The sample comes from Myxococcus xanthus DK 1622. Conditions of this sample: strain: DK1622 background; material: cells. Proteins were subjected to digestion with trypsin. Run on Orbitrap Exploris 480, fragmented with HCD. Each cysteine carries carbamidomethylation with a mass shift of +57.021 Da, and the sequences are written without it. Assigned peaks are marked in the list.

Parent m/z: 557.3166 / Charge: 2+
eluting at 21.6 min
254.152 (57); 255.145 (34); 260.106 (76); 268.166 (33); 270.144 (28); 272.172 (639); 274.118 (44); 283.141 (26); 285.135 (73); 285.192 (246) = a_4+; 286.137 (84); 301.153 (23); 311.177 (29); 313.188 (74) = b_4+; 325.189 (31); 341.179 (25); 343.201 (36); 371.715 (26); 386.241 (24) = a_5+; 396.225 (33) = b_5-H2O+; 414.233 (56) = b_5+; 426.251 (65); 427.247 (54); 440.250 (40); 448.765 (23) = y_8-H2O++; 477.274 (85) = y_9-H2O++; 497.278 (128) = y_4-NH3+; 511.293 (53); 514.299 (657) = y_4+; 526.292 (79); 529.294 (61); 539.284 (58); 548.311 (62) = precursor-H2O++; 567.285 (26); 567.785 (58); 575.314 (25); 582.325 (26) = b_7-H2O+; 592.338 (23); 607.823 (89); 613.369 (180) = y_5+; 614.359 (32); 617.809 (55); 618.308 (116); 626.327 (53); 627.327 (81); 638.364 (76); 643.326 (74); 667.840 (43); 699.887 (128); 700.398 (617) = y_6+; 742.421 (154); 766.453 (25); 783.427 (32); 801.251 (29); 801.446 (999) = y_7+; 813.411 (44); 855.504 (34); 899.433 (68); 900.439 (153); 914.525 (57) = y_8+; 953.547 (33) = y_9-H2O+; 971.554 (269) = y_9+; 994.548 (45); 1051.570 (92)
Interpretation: AAGLTSVPLER - 0.99
Modifications: none
Theoretical neutral mass: 1112.6190 Da
Matched intensity: 53%
Bonds covered: 6 of 10
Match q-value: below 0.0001
Species: Myxococcus xanthus
Neutral mass: 1112.619 Da
Residues the ladder does not order: P8-R11